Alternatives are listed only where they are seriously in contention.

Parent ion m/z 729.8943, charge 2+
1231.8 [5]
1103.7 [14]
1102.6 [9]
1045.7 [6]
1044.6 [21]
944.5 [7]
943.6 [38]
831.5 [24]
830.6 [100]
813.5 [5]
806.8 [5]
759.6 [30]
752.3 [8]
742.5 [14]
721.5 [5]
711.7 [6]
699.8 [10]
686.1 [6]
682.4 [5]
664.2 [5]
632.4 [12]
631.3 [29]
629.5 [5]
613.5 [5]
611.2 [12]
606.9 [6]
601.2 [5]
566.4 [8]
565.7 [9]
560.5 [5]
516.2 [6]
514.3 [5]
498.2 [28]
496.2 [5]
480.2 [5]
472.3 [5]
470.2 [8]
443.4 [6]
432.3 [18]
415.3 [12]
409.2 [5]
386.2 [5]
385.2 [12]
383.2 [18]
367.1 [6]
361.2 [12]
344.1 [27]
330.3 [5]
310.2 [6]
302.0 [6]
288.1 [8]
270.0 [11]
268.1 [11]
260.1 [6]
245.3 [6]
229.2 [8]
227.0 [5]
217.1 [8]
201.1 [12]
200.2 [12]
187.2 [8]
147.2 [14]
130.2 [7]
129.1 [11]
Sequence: LDDATIAQAQATLK - 99%
Calculated monoisotopic mass: 1457.7726 Da; Precursor error: +1.0 ppm; Share of listed intensity explained: 63%; Backbone bonds with an ion: 12 of 13; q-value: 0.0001; Measured neutral mass: 1457.774 Da; Order not shown by the fragments: L1-D2
Ion assignments:
* 147.2 = y1 +K
* 260.1 = y2 +L
* 361.2 = y3 +T
* 432.3 = y4 +A
* 560.5 = y5 +Q
* 631.3 = y6 +A
* 759.6 = y7 +Q
* 830.6 = y8 +A
* 943.6 = y9 +I
* 472.3 = y9^2+
* 1044.6 = y10 +T
* 229.2 = b2 +LD
* 344.1 = b3 +D
* 415.3 = b4 +A
* 516.2 = b5 +T
* 629.5 = b6 +I
* 129.1 = y1-H2O
* 613.5 = y6-H2O
* 742.5 = y7-NH3
* 813.5 = y8-NH3
* 498.2 = b5-H2O
* 611.2 = b6-H2O
* 682.4 = b7-H2O
* 601.2 = a6
* 632.4 = y6 isotope
* 831.5 = y8 isotope
* 944.5 = y9 isotope
* 1045.7 = y10 isotope

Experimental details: Material from Methylorubrum extorquens PA1 was analysed. Experimental condition: strain: PA1; material: bacterial cells; setting: in planta (Arabidopsis thaliana phyllosphere). The protein sample was treated with trypsin for digestion. Fragmentation by HCD; spectra measured on Orbitrap Fusion. Fragment tolerance: 0.5 m/z.